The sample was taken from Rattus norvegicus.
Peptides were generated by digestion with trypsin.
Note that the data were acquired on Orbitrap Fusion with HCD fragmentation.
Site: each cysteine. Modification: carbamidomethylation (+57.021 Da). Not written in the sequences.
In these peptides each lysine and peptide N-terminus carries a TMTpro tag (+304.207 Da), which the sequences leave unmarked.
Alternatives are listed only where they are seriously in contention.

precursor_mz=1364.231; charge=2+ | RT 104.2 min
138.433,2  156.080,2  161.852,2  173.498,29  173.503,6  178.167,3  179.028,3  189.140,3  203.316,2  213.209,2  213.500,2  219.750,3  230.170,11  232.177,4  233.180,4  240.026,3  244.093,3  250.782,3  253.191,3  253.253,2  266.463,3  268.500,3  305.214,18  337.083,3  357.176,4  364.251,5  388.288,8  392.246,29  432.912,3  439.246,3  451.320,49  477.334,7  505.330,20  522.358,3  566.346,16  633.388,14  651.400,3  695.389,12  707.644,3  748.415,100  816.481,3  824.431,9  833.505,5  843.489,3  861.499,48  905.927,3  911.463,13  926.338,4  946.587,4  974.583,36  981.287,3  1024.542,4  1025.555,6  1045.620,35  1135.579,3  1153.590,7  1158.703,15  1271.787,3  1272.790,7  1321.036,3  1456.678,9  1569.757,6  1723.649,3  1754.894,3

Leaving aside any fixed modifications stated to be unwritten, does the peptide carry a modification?
No modification to report.

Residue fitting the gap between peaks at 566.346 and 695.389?
gap=129.043; residue=glutamate (E); residue mass=129.043

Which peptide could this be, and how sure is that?
SLQDIIAILGMDELSEEDK
Confidence in the match: very strong
Other possibilities: none in contention

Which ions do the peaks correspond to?
y1 (451.320), y2 (566.346), y3 (695.389), y4 (824.431), y5 (911.463), y6 (1024.542), y7 (1153.590), y10 (1456.678), y11 (1569.757), b1 (392.246), b2 (505.330), b3 (633.388), b4 (748.415), b5 (861.499), b6 (974.583), b7 (1045.620), b8 (1158.703), b9 (1271.787), y7-H2O (1135.579), b5-H2O (843.489), a1 (364.251), a2 (477.334), a5 (833.505), a6 (946.587), internal QD (244.093), internal LQD (357.176), whole tag (305.214)

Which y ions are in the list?
y1, y2, y3, y4, y5, y6, y7, y10 and y11.

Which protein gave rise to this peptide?
ATP synthase F(1) complex catalytic subunit beta, mitochondrial (Atp5f1b, P10719), residues 433 to 451 (other genes whose proteins hold it: 1).

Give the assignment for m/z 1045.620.
Ion b7 is the peak at m/z 1045.620: the first 7 residues (SLQDIIA), charge 1+.

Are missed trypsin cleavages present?
None.